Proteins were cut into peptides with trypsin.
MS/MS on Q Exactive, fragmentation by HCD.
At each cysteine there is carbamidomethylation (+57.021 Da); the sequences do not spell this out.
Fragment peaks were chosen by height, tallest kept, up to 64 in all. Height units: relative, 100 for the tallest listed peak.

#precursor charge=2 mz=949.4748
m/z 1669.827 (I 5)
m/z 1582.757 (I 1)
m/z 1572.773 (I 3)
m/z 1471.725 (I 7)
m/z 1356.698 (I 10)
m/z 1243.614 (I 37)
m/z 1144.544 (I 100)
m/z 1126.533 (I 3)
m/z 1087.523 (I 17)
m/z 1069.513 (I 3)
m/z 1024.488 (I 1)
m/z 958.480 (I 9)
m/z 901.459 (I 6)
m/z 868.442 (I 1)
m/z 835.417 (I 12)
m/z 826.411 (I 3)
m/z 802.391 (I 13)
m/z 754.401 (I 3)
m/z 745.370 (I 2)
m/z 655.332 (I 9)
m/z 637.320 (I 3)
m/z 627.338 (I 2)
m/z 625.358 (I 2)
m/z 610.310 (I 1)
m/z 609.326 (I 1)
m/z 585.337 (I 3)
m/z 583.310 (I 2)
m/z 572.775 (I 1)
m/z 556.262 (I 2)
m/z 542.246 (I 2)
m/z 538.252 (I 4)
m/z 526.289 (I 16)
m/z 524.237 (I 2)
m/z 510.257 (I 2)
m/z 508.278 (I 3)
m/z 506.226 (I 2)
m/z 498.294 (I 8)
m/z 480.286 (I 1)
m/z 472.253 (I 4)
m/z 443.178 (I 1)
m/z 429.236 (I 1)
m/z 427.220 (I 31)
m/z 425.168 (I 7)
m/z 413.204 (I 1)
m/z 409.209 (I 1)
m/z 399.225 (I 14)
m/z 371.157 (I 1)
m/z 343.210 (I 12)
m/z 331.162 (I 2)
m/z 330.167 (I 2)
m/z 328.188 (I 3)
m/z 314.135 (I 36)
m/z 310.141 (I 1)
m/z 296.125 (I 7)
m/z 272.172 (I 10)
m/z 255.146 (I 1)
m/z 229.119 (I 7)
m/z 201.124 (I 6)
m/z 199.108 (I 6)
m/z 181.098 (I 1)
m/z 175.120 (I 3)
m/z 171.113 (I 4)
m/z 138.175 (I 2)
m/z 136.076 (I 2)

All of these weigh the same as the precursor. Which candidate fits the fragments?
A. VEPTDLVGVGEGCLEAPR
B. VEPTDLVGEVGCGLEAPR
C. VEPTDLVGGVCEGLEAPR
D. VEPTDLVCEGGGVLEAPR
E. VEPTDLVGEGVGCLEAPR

Select E (VEPTDLVGEGVGCLEAPR). The b and y ions that match come to 21 for A, 21 for B, 20 for C, 18 for D and 23 for E.

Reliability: 99%
Peaks accounted for: 175.12 (y1), 272.17 (y2), 343.21 (y3), 472.25 (y4), 585.34 (y5), 745.37 (y6), 802.39 (y7), 901.46 (y8), 958.48 (y9), 1087.52 (y10), 1144.54 (y11), 572.78 (y11 2+), 1243.61 (y12), 1356.70 (y13), 1471.73 (y14), 1572.77 (y15), 1669.83 (y16), 835.42 (y16 2+), 229.12 (b2), 427.22 (b4), 542.25 (b5), 655.33 (b6), 754.40 (b7), 255.15 (y2-NH3), 1069.51 (y10-H2O), 1126.53 (y11-H2O), 826.41 (y16-H2O 2+), 409.21 (b4-H2O), 524.24 (b5-H2O), 637.32 (b6-H2O), 201.12 (a2), 399.23 (a4), 627.34 (a6), 171.11 (internal-PT-CO), 181.10 (internal-PT-H2O), 199.11 (internal-PT), 296.13 (internal-PTD-H2O), 314.14 (internal-PTD), 328.19 (internal-DLV), 330.17 (internal-TDL), 429.24 (internal-TDLV), 443.18 (internal-EPTD), 526.29 (internal-PTDLV), 583.31 (internal-PTDLVG)